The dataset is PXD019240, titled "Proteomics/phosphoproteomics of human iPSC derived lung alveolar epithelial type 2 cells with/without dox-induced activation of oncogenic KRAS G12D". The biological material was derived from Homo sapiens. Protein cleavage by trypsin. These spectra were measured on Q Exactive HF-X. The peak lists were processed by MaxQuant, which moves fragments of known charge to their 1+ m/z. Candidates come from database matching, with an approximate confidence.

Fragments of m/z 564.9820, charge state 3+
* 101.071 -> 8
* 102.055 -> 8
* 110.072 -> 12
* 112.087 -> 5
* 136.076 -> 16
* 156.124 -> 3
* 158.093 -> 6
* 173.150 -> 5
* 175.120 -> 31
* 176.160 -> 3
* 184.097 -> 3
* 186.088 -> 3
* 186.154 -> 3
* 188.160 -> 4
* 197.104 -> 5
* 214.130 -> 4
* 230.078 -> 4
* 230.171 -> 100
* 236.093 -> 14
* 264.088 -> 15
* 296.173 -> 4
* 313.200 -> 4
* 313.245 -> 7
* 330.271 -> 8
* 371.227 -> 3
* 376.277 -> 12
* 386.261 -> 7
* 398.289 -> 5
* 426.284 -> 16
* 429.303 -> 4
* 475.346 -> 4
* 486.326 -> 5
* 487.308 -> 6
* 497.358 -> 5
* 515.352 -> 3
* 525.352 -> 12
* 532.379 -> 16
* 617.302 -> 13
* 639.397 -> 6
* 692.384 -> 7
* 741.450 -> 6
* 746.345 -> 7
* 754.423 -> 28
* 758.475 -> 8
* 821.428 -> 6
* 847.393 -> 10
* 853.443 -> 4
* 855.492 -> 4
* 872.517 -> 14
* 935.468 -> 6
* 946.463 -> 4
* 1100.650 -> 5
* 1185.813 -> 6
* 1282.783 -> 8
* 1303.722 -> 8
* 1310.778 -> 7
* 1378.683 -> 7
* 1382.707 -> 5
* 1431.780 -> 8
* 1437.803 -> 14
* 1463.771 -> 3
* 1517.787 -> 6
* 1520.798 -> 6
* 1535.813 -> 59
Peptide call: (tmt)-YAK(succ)ENPEK(tmt)R
Estimated probability: 90%
Mods: a TMT 6/10/11-plex tag on the N-terminus, succinylation on K3 and a TMT 6/10/11-plex tag on K8 | Formula: C69[13C]8H123N17[15N]2O23 | Calculated mass: 1691.9248 Da | Source protein: Heterogeneous nuclear ribonucleoprotein U-like protein 2 (HNRNPUL2, Q1KMD3) | Location: 472-480 | Protein's organism: Homo sapiens
Ion assignments:
230.17: cleaved tag
175.12: y1
136.08: Imm-Y
532.38: y2
872.52: y5
102.06: Imm-E
758.48: y4
692.38: b3
821.43: b4
158.09: y1-NH3
741.45: y4-NH3
935.47: b5
112.09: Imm-R-NH3
855.49: y5-NH3
371.23: y4-NH3²⁺
515.35: y2-NH3